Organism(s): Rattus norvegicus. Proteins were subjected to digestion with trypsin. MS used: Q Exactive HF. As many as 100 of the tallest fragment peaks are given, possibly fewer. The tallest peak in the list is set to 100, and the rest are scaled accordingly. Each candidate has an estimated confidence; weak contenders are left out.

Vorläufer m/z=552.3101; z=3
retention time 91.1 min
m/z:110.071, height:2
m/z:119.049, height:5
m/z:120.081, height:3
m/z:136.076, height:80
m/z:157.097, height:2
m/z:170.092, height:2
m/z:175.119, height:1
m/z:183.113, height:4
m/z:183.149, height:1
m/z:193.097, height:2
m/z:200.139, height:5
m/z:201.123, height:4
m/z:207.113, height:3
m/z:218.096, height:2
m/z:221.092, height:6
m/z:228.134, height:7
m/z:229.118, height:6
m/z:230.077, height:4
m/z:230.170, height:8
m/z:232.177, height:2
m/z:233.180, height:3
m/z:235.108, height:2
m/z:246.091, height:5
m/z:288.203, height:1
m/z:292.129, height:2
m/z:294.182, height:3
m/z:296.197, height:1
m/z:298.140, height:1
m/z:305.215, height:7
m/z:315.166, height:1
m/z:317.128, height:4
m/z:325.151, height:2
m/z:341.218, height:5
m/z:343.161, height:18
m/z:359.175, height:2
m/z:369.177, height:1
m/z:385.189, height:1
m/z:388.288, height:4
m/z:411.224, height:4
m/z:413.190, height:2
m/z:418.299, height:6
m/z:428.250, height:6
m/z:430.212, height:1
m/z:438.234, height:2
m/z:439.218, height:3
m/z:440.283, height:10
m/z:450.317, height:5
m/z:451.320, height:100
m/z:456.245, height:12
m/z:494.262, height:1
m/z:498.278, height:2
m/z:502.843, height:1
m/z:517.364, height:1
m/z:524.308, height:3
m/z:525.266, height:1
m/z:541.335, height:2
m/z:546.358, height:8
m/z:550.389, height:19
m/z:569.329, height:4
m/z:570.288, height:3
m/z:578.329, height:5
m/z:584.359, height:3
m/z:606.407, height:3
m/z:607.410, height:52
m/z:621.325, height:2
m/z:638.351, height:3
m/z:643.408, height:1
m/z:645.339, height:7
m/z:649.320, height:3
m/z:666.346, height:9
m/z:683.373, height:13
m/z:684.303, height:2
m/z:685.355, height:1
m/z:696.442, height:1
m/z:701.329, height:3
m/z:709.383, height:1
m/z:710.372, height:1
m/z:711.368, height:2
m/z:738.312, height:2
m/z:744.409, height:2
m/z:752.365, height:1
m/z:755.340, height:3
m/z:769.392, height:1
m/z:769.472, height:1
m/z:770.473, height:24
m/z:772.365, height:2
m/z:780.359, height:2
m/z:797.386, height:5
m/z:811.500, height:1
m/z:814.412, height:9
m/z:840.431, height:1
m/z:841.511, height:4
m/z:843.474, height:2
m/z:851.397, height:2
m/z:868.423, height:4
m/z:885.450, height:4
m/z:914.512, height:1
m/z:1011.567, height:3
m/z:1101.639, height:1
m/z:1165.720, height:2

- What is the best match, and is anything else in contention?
  LDNLLNMAYGVK(+304.21)
Reliability: confident
Alternatives: nothing close

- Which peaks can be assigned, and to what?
  451.320 y1 +K(+304.21), 550.389 y2 +V, 607.410 y3 +G, 770.473 y4 +Y, 841.511 y5 +A, 229.118 b2 +LD, 343.161 b3 +N, 456.245 b4 +L, 569.329 b5 +L, 683.373 b6 +N, 814.412 b7 +M, 885.450 b8 +A, 325.151 b3-H2O, 438.234 b4-H2O, 439.218 b4-NH3, 666.346 b6-NH3, 797.386 b7-NH3, 868.423 b8-NH3, 201.123 a2, 315.166 a3, 428.250 a4, 541.335 a5, 157.097 internal-GV, 193.097 internal-YG-CO, 200.139 internal-NL-CO, 207.113 internal-AY-CO, 218.096 internal-NM-CO, 221.092 internal-YG, 228.134 internal-NL, 230.077 internal-DN, 235.108 internal-AY, 246.091 internal-NM, 292.129 internal-AYG, 317.128 internal-NMA, 341.218 internal-NLL, 359.175 internal-LNM, 430.212 internal-LNMA, 136.076 Y immonium, 305.215 intact tag

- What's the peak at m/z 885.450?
  Assignment for m/z 885.450: b8, i.e. the first 8 residues (LDNLLNMA), charge 1+.

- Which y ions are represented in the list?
  y1, y2, y3, y4 and y5.

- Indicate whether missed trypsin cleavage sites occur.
  Missed cleavages: none.

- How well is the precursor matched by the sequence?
  Using the theoretical m/z of 552.3101, one obtains an error of 0.0 ppm.